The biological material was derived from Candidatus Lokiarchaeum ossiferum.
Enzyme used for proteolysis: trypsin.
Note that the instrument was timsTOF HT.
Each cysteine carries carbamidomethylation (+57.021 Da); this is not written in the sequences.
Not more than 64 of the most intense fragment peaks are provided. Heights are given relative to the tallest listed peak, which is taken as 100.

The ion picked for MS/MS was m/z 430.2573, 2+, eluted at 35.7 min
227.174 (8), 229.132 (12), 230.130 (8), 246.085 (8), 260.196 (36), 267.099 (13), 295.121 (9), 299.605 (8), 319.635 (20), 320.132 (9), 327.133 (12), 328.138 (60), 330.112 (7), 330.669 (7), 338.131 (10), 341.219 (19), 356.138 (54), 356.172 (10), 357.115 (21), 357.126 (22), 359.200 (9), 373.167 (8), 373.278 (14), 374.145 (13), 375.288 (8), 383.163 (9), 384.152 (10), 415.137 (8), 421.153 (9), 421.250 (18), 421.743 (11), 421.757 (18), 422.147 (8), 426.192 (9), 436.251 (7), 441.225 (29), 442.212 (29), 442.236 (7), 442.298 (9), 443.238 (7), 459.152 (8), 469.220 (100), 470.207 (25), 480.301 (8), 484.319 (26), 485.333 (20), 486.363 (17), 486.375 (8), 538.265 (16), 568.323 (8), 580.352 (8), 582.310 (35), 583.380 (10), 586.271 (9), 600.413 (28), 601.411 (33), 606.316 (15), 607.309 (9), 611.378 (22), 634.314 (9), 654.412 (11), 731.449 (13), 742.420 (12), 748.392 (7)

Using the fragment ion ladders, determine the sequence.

The precursor m/z of 430.2573 at charge 2+ translates to a neutral mass of 858.500 Da.

From a start of water plus a proton (19.018), the y ions read from the C-terminal end:
y2 260.196: +241.178 = a gap that fits K + L/I (order open)
y3 373.278: +113.082 = L/I
y4 486.363: +113.085 = L/I
y5 600.413: +114.050 = N
y6 731.449: +131.036 = M
What is left from the last y ion to MH+: 128.06 = Q

Together the steps give QMNLL[241.178], with each open stretch written as its mass. Mass does not tell L from I, so L stands for either.

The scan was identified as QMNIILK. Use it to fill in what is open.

241.178 Da is LK, whose residues add up to 241.179.
Peptide mass: 858.500 Da (calculated).

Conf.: high, 98%
Fragment ions:
260.20  y(2)
341.22  int. NII
356.14  b(3)-H2O
357.13  b(3)-NH3
373.28  y(3)
374.15  b(3)
421.25  prec-H2O²⁺
421.74  prec-NH3²⁺
469.22  b(4)-H2O
470.21  b(4)-NH3
486.36  y(4)
582.31  b(5)-H2O
583.38  y(5)-NH3
600.41  y(5)
731.45  y(6)